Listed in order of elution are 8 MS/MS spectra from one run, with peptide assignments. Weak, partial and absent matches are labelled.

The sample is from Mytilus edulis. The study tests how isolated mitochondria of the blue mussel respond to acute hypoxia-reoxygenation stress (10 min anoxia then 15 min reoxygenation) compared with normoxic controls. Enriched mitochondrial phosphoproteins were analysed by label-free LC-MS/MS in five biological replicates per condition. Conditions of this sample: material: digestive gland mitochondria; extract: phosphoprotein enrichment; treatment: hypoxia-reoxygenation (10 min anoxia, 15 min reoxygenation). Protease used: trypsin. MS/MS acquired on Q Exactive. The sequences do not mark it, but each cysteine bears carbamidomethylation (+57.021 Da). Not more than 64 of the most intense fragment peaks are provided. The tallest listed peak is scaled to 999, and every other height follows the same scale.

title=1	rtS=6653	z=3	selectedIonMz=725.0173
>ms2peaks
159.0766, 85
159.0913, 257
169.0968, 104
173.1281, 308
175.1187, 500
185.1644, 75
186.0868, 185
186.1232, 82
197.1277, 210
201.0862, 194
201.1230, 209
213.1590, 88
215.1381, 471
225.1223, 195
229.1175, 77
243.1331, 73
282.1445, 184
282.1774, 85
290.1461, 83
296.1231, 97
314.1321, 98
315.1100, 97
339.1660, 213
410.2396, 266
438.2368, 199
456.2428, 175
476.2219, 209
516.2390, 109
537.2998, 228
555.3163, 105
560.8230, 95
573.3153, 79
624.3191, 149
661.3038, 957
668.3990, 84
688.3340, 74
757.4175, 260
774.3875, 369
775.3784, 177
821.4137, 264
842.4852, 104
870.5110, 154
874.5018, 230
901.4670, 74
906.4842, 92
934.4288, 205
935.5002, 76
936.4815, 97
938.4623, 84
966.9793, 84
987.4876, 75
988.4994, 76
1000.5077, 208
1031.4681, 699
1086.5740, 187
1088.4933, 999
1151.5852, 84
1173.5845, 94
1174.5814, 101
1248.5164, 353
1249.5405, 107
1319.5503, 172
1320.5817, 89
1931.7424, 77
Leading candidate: EIGGVVLANACGPCIGQWDR selected as M+1
Certainty: confident, 98%
Lower-ranked matches: none found
Elemental formula: C92H146N28O29S2
Protein match: Aconitate hydratase, mitochondrial (MEDL_32490, A0A8S3SJQ9)
Organism: Mytilus edulis
Measured neutral mass: 2172.030 Da (M+1 peak)
Peak labels: 175.1187 [y1]; 290.1461 [y2]; 476.2219 [y3]; 661.3038 [y5]; 774.3875 [y6]; 934.4288 [y7]; 1031.4681 [y8]; 516.2390 [y8^2]; 1088.4933 [y9]; 1248.5164 [y10]; 1319.5503 [y11]; 243.1331 [b2]; 456.2428 [b5]; 555.3163 [b6]; 668.3990 [b7]; 225.1223 [b2-H2O]; 282.1445 [b3-H2O]; 339.1660 [b4-H2O]; 438.2368 [b5-H2O]; 537.2998 [b6-H2O]; 215.1381 [a2]; 185.1644 [int. VL-CO]; 186.0868 [int. AN]; 213.1590 [int. VL]; 315.1100 [int. CGP]; 159.0913 [Imm-W]

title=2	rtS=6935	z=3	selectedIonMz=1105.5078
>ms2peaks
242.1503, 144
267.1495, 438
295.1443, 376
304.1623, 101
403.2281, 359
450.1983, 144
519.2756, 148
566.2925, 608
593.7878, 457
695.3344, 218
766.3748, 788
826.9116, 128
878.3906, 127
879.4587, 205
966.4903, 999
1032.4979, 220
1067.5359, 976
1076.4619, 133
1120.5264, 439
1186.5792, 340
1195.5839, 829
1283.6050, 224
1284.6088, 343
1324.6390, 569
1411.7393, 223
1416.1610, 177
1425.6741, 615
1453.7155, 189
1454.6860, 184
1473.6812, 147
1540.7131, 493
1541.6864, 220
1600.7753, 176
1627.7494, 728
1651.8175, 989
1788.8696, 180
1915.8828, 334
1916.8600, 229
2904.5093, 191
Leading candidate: AGLQN[+0.9840]EDM[+15.9949]EFVQFHPTGIYGAGCLITEGSR
Certainty: possible, 40%
Lower-ranked matches: AGLQ[+0.9840]NEDM[+15.9949]EFVQFHPTGIYGAGCLITEGSR (unlikely, 10%); AGLQNEDM[+15.9949]EFVQFHPTGIYGAGCLITEGSR selected as M+1 (unlikely, 5%)
A deamidated peptide is hard to tell from a heavier isotope of the unmodified one.
Measured neutral mass: 3313.502 Da
Peak labels for the leading candidate: 1120.5264 [y11]; 1283.6050 [y12]; 1453.7155 [y14]; 1651.8175 [y16]; 1788.8696 [y17]; 1032.4979 [y19^2]; 242.1503 [b3]; 1284.6088 [y23-H2O^2]

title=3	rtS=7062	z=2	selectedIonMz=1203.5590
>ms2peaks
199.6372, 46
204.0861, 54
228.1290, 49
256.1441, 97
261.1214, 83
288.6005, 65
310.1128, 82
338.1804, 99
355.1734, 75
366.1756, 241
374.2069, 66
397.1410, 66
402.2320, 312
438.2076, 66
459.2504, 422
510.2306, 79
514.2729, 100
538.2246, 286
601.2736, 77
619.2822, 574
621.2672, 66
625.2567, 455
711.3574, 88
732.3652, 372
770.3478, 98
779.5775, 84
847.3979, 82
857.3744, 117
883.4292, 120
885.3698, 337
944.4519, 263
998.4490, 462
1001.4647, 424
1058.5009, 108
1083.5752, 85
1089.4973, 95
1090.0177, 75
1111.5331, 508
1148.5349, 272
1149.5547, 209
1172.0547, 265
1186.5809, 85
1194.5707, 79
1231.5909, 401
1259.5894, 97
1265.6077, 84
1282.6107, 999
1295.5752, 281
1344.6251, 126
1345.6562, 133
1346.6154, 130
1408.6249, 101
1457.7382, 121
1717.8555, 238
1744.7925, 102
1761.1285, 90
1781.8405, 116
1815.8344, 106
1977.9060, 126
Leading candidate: N[+0.9840]LHGDSPYLIM[+15.9949]FGPDICGPGTK
Certainty: confident, 98%
Lower-ranked matches: none found
Elemental formula: C106H160N26O34S2
Measured neutral mass: 2405.103 Da
Peak labels: 402.2320 [y4]; 459.2504 [y5]; 619.2822 [y6]; 732.3652 [y7]; 847.3979 [y8]; 944.4519 [y9]; 1001.4647 [y10]; 1148.5349 [y11]; 1295.5752 [y12]; 1781.8405 [y16]; 1089.4973 [y20^2]; 366.1756 [b3]; 538.2246 [b5]; 625.2567 [b6]; 885.3698 [b8]; 998.4490 [b9]; 1111.5331 [b10]; 601.2736 [y6-H2O]; 1457.7382 [y14-CH4SO]; 1717.8555 [y16-CH4SO]; 1194.5707 [b11-CH4SO]; 621.2672 [b11-NH3^2]; 338.1804 [a3]; 510.2306 [a5]; 857.3744 [a8]; 261.1214 [int. PY]; 310.1128 [int. HGD]; 374.2069 [int. PYL]

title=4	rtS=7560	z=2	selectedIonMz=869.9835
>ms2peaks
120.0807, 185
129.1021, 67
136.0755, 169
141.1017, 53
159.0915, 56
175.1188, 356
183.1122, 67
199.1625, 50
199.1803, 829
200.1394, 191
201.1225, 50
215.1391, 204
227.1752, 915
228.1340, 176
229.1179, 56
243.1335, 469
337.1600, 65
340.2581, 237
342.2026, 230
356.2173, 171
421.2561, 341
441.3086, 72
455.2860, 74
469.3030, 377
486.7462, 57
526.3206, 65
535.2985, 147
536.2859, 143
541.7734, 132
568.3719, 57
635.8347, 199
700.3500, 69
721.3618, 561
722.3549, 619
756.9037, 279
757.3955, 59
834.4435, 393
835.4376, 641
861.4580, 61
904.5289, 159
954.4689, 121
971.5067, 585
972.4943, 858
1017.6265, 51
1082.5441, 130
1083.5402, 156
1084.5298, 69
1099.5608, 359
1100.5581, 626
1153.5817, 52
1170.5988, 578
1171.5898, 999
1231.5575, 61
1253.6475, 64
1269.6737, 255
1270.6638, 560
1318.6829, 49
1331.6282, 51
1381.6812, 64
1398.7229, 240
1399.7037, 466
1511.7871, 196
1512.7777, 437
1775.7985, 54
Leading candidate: LILEVAQHLGEN[+0.9840]FVR
Certainty: probable, 95%
Lower-ranked matches: none found
Elemental formula: C79H127N21O23
Measured neutral mass: 1737.952 Da
Peak labels: 175.1188 [y1]; 421.2561 [y3]; 536.2859 [y4]; 722.3549 [y6]; 835.4376 [y7]; 972.4943 [y8]; 486.7462 [y8^2]; 1100.5581 [y9]; 1171.5898 [y10]; 1270.6638 [y11]; 635.8347 [y11^2]; 1399.7037 [y12]; 700.3500 [y12^2]; 1512.7777 [y13]; 756.9037 [y13^2]; 227.1752 [b2]; 340.2581 [b3]; 469.3030 [b4]; 568.3719 [b5]; 904.5289 [b8]; 1017.6265 [b9]; 1318.6829 [b12]; 954.4689 [y8-H2O]; 1082.5441 [y9-H2O]; 1083.5402 [y9-NH3]; 541.7734 [y9-H2O^2]; 1153.5817 [y10-H2O]; 1253.6475 [y11-NH3]; 1381.6812 [y12-H2O]; 199.1803 [a2]; 441.3086 [a4]; 861.4580 [p-NH3^2]; 201.1225 [int. EV-CO]; 215.1391 [int. LE-CO]; 229.1179 [int. EV]; 243.1335 [int. LE]; 342.2026 [int. LEV]; 356.2173 [int. ILE]; 455.2860 [int. ILEV]; 120.0807 [Imm-F]

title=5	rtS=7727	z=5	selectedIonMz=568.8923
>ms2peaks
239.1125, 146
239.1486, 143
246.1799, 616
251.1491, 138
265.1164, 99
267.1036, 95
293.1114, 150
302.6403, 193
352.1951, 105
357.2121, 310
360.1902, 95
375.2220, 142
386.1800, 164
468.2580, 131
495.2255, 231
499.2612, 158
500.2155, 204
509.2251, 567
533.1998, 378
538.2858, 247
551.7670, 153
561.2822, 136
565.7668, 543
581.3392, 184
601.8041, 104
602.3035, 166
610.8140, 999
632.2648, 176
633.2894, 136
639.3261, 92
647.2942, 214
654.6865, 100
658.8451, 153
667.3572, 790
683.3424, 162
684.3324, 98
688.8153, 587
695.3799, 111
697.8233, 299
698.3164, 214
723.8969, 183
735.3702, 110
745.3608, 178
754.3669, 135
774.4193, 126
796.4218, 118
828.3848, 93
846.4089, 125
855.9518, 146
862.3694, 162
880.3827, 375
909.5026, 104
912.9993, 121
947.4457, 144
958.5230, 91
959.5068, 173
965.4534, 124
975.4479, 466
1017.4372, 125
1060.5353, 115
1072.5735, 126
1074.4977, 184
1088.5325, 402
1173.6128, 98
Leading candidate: CKD[+14.0157]DVFTHLYTLIVRPDNTYEVK
Certainty: possible, 45%
Lower-ranked matches: CKDD[+14.0157]VFTHLYTLIVRPDNTYEVK (possible, 45%)
These differ only in where the modification sits.
Measured neutral mass: 2839.425 Da
Peak labels for the leading candidate: 246.1799 [y2]; 375.2220 [y3]; 538.2858 [y4]; 639.3261 [y5]; 965.4534 [y8]; 561.2822 [y9^2]; 610.8140 [y10^2]; 667.3572 [y11^2]; 723.8969 [y12^2]; 774.4193 [y13^2]; 855.9518 [y14^2]; 533.1998 [b4]; 267.1036 [b4^2]; 632.2648 [b5]; 880.3827 [b7]; 1017.4372 [b8]; 509.2251 [b8^2]; 565.7668 [b9^2]; 647.2942 [b10^2]; 697.8233 [b11^2]; 754.3669 [b12^2]; 357.2121 [y3-H2O]; 735.3702 [y6-H2O]; 947.4457 [y8-H2O]; 601.8041 [y10-H2O^2]; 602.3035 [y10-NH3^2]; 658.8451 [y11-NH3^2]; 862.3694 [b7-H2O]; 500.2155 [b8-H2O^2]; 688.8153 [b11-H2O^2]; 745.3608 [b12-H2O^2]; 239.1125 [int. TH]; 251.1491 [int. HL]; 265.1164 [int. YT]; 293.1114 [int. YE]; 352.1951 [int. THL]; 386.1800 [int. FTH]; 468.2580 [int. VRPD]; 499.2612 [int. FTHL]

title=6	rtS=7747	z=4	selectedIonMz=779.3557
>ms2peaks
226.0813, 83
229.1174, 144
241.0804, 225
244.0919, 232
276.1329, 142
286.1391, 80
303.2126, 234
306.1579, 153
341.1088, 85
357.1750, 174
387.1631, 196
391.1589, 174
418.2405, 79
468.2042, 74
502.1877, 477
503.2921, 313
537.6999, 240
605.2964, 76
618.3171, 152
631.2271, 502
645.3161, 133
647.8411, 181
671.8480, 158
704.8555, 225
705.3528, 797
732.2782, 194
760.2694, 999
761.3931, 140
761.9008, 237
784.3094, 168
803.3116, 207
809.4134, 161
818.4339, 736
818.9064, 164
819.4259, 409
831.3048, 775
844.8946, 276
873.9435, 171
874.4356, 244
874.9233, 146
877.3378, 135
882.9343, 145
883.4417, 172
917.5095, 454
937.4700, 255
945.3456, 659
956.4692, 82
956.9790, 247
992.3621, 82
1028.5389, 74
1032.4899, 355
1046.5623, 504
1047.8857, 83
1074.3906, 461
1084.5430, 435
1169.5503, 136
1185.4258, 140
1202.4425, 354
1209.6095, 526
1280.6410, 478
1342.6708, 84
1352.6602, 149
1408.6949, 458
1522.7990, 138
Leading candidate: RDDDEEANEQFQDLGAAYEVLSDAEKR selected as M+1
Certainty: confident, 99%
Lower-ranked matches: none found
Elemental formula: C129H197N37O53
Measured neutral mass: 3113.394 Da (M+1 peak)
Peak labels: 303.2126 [y2]; 503.2921 [y4]; 618.3171 [y5]; 705.3528 [y6]; 818.4339 [y7]; 917.5095 [y8]; 1209.6095 [y10]; 605.2964 [y10^2]; 1280.6410 [y11]; 1408.6949 [y13]; 704.8555 [y13^2]; 761.3931 [y14^2]; 818.9064 [y15^2]; 882.9343 [y16^2]; 956.4692 [y17^2]; 387.1631 [b3]; 502.1877 [b4]; 631.2271 [b5]; 760.2694 [b6]; 831.3048 [b7]; 945.3456 [b8]; 1074.3906 [b9]; 537.6999 [b9^2]; 1202.4425 [b10]; 1028.5389 [y9-H2O]; 873.9435 [y16-H2O^2]; 874.4356 [y16-NH3^2]; 1185.4258 [b10-NH3]; 732.2782 [a6]; 803.3116 [a7]; 226.0813 [int. NE-H2O]; 229.1174 [int. DL]; 244.0919 [int. NE]; 276.1329 [int. QF]; 286.1391 [int. DLG]; 357.1750 [int. QDL]; 391.1589 [int. FQD]; 761.9008 [y14^2 iso1]; 883.4417 [y16^2 iso1]; 956.9790 [y17^2 iso1]

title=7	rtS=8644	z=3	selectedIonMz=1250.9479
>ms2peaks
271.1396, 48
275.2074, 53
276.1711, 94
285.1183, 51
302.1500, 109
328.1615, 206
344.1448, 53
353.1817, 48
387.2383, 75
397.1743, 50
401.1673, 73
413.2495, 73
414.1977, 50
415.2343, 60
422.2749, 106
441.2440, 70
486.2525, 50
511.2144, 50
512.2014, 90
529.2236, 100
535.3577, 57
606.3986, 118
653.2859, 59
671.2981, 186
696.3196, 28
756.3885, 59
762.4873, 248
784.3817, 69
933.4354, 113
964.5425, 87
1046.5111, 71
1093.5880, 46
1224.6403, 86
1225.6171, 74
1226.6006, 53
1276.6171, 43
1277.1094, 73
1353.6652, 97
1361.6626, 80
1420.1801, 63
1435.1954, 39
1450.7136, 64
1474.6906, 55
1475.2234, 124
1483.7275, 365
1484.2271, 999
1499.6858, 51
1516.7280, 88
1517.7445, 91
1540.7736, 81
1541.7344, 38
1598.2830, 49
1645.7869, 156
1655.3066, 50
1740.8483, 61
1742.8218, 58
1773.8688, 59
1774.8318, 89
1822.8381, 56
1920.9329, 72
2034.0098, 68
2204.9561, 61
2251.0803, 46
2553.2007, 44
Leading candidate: AAQGIDDIPFGITSNTDIFKEYEMESDGVALFKK selected as M+1
Certainty: probable, 90%
Lower-ranked matches: AAQGIDDIPFGITSN[+0.9840]TDIFKEYEMESDGVALFKK (unlikely, 5%)
A deamidated peptide is hard to tell from a heavier isotope of the unmodified one.
Elemental formula: C168H257N39O56S
Protein match: Protein disulfide-isomerase (MEDL_49254, A0A8S3TYR7)
Organism: Mytilus edulis
Measured neutral mass: 3749.822 Da (M+1 peak)
Peak labels for the leading candidate: 275.2074 [y2]; 422.2749 [y3]; 535.3577 [y4]; 606.3986 [y5]; 762.4873 [y7]; 964.5425 [y9]; 1093.5880 [y10]; 1224.6403 [y11]; 1353.6652 [y12]; 1516.7280 [y13]; 1645.7869 [y14]; 1773.8688 [y15]; 1920.9329 [y16]; 2034.0098 [y17]; 1276.6171 [y22^2]; 1361.6626 [y24^2]; 1435.1954 [y25^2]; 1483.7275 [y26^2]; 1655.3066 [y29^2]; 271.1396 [b3]; 328.1615 [b4]; 441.2440 [b5]; 671.2981 [b7]; 784.3817 [b8]; 1499.6858 [y13-NH3]; 1475.2234 [y26-NH3^2]; 653.2859 [b7-H2O]; 413.2495 [a5]; 756.3885 [a8]; 276.1711 [int. FK]; 302.1500 [int. PFG]; 344.1448 [int. IDD]; 401.1673 [int. GIDD]; 414.1977 [int. QGID]; 415.2343 [int. IPFG]; 1277.1094 [y22^2 iso1]; 1484.2271 [y26^2 iso1]; 1517.7445 [y13 iso1]

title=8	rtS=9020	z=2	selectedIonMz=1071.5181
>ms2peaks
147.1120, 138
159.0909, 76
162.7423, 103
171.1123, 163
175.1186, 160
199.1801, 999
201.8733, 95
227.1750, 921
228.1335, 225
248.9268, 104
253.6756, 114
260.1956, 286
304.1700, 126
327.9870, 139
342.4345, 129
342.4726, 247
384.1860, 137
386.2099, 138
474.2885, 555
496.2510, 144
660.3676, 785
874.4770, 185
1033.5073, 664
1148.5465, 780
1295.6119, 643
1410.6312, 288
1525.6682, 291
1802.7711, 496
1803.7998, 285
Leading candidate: LLLGGYDDFN[+0.9840]CNVWDVLK
Certainty: probable, 90%
Lower-ranked matches: LLLGGYDDFNCN[+0.9840]VWDVLK (unlikely, 5%)
These differ only in where the modification sits.
Elemental formula: C98H144N22O30S
Protein match: Guanine nucleotide-binding protein subunit beta (MEDL_43273, A0A8S3TNI9)
Organism: Mytilus edulis
Measured neutral mass: 2141.022 Da
Peak labels for the leading candidate: 147.1120 [y1]; 260.1956 [y2]; 474.2885 [y4]; 660.3676 [y5]; 1033.5073 [y8]; 1148.5465 [y9]; 1295.6119 [y10]; 1410.6312 [y11]; 1525.6682 [y12]; 1802.7711 [y15]; 227.1750 [b2]; 199.1801 [a2]; 171.1123 [int. LG]; 228.1335 [int. LGG]; 159.0909 [Imm-W]